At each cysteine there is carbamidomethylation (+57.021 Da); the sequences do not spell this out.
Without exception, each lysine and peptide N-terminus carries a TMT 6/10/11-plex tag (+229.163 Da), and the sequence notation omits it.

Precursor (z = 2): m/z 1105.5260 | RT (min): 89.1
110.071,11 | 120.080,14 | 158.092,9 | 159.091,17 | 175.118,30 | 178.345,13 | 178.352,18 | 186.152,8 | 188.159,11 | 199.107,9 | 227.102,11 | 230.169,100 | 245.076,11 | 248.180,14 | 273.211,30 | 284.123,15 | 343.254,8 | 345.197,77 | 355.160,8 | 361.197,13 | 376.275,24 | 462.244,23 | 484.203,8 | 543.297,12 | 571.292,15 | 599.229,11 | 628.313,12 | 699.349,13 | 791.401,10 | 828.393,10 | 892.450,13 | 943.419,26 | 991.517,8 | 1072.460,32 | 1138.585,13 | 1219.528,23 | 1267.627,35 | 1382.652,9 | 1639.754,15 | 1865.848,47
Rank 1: DPEGAEDEFVTSIETWR
Reliability: secure, 99%
Modified residues: only the fixed ones | Calculated mass: 2209.0378 Da | Error: -0.2 ppm | Matched intensity: 83% | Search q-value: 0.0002 | Residues whose order the peaks leave open: P2-E3, S12-E14
Peak labels:
  120.080 imm(F)
  158.092 y1-NH3
  159.091 imm(W)
  175.118 y1
  199.107 int PE-CO
  227.102 int PE
  230.169 intact tag
  245.076 int ED
  284.123 int PEG
  345.197 b1
  355.160 int PEGA
  361.197 y2
  462.244 y3
  484.203 int PEGAE
  543.297 a3
  571.292 b3
  599.229 int PEGAED
  628.313 b4
  699.349 b5
  791.401 y6
  828.393 b6
  892.450 y7
  943.419 b7
  991.517 y8
  1072.460 b8
  1138.585 y9
  1219.528 b9
  1267.627 y10
  1382.652 y11
  1639.754 y14
  1865.848 y16

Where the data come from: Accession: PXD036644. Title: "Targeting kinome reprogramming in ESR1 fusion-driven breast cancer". Species listed for the study: Homo sapiens and Mus musculus. The sample: material: patient-derived xenograft tumor; clinical group: ER-positive breast cancer; fraction: 05. The protease here was trypsin. The instrument was LTQ Orbitrap, and the fragmentation method was HCD.